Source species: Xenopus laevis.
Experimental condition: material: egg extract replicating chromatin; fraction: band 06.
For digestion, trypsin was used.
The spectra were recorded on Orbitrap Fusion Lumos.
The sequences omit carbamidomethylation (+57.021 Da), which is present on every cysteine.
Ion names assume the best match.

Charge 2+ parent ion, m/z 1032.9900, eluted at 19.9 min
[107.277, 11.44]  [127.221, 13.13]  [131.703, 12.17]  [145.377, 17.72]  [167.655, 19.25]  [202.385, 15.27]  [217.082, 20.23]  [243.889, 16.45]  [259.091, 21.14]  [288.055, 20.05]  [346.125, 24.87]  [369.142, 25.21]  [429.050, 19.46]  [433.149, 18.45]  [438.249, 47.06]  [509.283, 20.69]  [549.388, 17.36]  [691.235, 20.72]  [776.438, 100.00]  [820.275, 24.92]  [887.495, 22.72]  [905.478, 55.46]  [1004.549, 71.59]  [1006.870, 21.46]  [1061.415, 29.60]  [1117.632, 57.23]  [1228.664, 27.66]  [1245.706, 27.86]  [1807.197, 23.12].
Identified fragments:
* 217.082 = b2
* 259.091 = internal-EE
* 346.125 = internal-SEE
* 433.149 = b4
* 438.249 = y4
* 509.283 = y5
* 691.235 = b6
* 776.438 = y8
* 820.275 = b7
* 905.478 = y9
* 1004.549 = y10
* 1061.415 = b9
* 1117.632 = y11
* 1228.664 = y12-NH3
* 1245.706 = y12
Plausible peptides:
1) DTSEEEEQLVEPVAAHGPK (prob. 0.99)
Modified residues: none
Elemental formula: C87H137N23O35
Monoisotopic mass: 2063.9647 Da
Mass error: +0.3 ppm
Intensity explained: 69%
Cleavages seen: 10 of 18